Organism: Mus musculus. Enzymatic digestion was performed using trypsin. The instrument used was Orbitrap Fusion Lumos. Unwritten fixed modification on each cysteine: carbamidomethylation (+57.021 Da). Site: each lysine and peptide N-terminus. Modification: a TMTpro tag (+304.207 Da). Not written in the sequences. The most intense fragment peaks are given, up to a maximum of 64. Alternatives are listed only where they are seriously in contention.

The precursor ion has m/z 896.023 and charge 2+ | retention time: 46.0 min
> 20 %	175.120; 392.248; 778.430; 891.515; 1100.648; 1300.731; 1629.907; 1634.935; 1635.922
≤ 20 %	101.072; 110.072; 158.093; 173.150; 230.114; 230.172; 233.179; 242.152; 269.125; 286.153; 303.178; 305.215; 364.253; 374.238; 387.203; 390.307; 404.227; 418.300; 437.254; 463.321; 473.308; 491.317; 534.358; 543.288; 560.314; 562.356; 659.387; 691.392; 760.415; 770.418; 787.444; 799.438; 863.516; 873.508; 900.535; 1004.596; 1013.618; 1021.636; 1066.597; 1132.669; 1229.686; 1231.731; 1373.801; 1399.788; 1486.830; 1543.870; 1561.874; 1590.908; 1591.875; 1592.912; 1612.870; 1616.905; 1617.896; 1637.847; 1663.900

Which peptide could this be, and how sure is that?
SVAESLLQVGVTQR (almost certain, 99%)

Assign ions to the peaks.
y1+ 175.120
y2+ 303.178
y3+ 404.227
y5+ 560.314
y6+ 659.387
y7+ 787.444
y8+ 900.535
y9+ 1013.618
y10+ 1100.648
y11+ 1229.686
y12+ 1300.731
y13+ 1399.788
b1+ 392.248
b2+ 491.317
b3+ 562.356
b4+ 691.392
b5+ 778.430
b6+ 891.515
b7+ 1004.596
b8+ 1132.669
b9+ 1231.731
b13+ 1616.905
y1-NH3+ 158.093
y2-NH3+ 286.153
y3-NH3+ 387.203
y5-NH3+ 543.288
y7-NH3+ 770.418
b2-H2O+ 473.308
b5-H2O+ 760.415
b6-H2O+ 873.508
a1+ 364.253
a2+ 463.321
a3+ 534.358
a6+ 863.516
internal TQ 230.114
internal LQ 242.152
Imm-Q 101.072
intact tag 305.215

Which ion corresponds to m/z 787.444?
m/z 787.444 corresponds to y7+, i.e. the last 7 residues (QVGVTQR), charge 1+.

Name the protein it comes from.
Prenylcysteine oxidase 1-like (Pcyox1l, Q8C7K6), residues 190 to 203.